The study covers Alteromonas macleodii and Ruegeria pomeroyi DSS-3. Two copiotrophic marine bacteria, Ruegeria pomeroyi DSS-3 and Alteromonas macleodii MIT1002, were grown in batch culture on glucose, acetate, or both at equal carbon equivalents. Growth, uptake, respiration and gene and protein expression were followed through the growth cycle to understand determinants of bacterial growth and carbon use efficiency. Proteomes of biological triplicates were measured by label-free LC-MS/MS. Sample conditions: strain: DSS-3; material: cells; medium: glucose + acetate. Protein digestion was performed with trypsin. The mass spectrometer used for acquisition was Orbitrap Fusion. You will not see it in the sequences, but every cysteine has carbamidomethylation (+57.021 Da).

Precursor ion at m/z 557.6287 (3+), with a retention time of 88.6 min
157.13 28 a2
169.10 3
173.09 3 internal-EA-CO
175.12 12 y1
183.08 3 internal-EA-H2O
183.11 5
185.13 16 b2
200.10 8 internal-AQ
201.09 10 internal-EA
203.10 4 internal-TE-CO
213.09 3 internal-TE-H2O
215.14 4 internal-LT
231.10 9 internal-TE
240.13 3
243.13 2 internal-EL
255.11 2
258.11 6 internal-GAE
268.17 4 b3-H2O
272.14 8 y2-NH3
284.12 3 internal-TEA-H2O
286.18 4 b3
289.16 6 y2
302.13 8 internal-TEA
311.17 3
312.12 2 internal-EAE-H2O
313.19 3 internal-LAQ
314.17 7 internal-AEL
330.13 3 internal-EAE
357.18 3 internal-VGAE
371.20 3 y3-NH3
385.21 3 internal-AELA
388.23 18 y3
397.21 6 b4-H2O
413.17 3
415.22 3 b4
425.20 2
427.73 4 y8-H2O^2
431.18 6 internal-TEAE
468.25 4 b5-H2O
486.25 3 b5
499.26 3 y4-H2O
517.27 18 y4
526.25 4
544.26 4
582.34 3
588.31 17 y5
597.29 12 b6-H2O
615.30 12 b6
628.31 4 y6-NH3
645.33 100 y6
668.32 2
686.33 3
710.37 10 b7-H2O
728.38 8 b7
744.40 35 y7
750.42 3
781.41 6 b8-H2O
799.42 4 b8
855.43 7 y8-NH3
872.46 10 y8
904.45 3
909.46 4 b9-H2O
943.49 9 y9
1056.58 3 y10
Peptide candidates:
1) ALTEAELAQVGAEVNR	secure
Chemical formula: C70H119N21O26; Calculated mass: 1669.8635 Da; Backbone bonds with an ion: 14 of 15; From protein: Alanine--tRNA ligase (alaS, Q5LRU1); Protein positions: 606-621; Species: Ruegeria pomeroyi; Residues whose order the peaks leave open: A1-L2